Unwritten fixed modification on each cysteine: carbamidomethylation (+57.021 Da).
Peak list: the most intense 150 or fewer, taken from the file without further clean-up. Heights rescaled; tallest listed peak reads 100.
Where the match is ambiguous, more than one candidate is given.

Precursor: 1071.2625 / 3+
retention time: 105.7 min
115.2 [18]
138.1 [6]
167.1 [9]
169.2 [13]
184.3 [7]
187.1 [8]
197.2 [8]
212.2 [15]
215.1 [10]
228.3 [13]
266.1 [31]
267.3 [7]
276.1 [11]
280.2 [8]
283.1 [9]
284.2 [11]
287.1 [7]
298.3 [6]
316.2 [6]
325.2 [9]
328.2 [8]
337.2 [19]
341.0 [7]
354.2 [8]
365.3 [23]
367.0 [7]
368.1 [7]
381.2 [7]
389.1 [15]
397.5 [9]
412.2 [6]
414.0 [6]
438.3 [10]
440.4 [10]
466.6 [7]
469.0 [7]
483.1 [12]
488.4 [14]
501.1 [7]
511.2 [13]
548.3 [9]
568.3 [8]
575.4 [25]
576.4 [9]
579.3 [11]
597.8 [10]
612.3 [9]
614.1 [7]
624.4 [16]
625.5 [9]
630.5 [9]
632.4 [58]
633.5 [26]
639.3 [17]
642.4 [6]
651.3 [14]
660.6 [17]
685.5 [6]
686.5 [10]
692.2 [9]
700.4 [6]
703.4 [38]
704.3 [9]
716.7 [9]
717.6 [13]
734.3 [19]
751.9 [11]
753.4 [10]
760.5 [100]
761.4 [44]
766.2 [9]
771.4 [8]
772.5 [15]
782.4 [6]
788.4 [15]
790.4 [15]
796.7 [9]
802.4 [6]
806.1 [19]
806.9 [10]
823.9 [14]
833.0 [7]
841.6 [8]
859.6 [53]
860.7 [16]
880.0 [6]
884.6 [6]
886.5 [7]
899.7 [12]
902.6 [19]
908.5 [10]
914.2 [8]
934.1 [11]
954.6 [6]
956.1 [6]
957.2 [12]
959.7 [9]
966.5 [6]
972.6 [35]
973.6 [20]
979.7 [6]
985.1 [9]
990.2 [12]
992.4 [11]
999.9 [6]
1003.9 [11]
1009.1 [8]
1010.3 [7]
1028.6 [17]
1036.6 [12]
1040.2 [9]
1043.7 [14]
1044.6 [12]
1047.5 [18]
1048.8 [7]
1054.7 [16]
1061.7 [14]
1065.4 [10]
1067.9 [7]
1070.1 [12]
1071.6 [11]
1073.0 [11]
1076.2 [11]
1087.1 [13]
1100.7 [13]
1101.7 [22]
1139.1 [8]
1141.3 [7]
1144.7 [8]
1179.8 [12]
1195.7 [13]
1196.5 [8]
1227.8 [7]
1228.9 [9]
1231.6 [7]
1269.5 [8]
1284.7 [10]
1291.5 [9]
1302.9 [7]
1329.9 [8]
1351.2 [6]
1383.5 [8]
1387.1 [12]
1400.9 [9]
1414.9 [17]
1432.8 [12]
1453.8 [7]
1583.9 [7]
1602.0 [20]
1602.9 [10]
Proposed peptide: TLIGEGAFIGSNSALVAPVSVGAGALVGAGSVITR [0.99]
PTMs: none
Formula: C142H239N39O45
Calculated monoisotopic mass: 3210.7612 Da
Share of listed intensity explained: 40%
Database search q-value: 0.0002
Protein match: Bifunctional protein GlmU (glmU, A0AAX3WD48)
Position in protein: 387-421
Identified fragments:
ion	m/z
y8	760.5
y6	632.4
y9	859.6
y8 iso1	761.4
y7	703.4
y10	972.6
y6 iso1	633.5
y5	575.4
y10 iso1	973.6
b17	1602.0
b9	902.6
y18^2	806.1
b11-18	1028.6
y16	1414.9
y9 iso1	860.7
b7-18 or b13^2	624.4
y4	488.4
y11	1043.7
y12	1100.7
b19^2	899.7
y11 iso1	1044.6
b24-18^2	1076.2
y2	276.1
b17 iso1	1602.9
precursor-18^3	1065.4
y7-17	686.5
b2	215.1
y7 iso1	704.3
b10	959.7
y5 iso1	576.4
b3	328.2
y19^2 or y9-18	841.6
b2-18	197.2
a2	187.1
b8-18	771.4
b17-18	1583.9
y7-18	685.5
b7	642.4
y10-18	954.6

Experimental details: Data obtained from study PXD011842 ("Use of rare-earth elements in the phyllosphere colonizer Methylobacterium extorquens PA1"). Organism(s): Methylorubrum extorquens PA1. Sample conditions: strain: PA1; material: bacterial cells. The digestion used trypsin. These are HCD spectra acquired on Orbitrap Fusion. The fragment scans are low resolution (about ±0.5 m/z).